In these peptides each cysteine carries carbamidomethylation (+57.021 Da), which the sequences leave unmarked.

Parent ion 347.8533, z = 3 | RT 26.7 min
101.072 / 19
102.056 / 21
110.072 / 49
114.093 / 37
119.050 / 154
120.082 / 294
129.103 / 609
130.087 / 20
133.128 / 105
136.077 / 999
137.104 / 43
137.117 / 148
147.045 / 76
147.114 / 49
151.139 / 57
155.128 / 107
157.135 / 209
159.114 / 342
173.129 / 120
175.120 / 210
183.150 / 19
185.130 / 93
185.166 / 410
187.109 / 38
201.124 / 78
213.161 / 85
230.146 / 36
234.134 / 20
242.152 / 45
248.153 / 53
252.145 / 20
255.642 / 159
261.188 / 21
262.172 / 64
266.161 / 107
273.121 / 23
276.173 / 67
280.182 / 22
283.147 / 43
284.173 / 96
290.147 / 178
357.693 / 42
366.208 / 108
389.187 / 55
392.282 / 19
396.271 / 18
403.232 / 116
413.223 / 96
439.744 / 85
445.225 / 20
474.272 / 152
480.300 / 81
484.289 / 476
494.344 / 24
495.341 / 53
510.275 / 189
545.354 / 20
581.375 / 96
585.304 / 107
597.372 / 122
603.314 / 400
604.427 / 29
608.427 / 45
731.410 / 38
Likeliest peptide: YFKEALDR
Confidence in the match: 0.99
Lower-ranked matches: -
Mods: none
Formula: C48H72N12O14
Error: +8.6 ppm
Bonds covered: 7 of 7
Order not fixed by the main ion series: none
Peak assignments: imm Y 136.077; y(5) 603.314; imm F 120.082; y(1) 175.120; y(2) 290.147; y(4) 474.272; y(3) 403.232; y(6)++ 366.208; y(5)-H2O 585.304; y(7)++ 439.744; a(2) 283.147; y(6)-NH3++ 357.693; y(6) 731.410; y(2)-NH3 273.121; imm E 102.056

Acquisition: Species: Homo sapiens. Sample conditions: extract: whole proteome; method: triplex SILAC (light/medium/heavy), basic reversed-phase fractionation, Q Exactive; silac mix: light DMSO, medium lenalidomide 1 uM, heavy lenalidomide 10 uM; fraction: 23. The proteins underwent trypsin digestion. How were the ions fragmented? By HCD.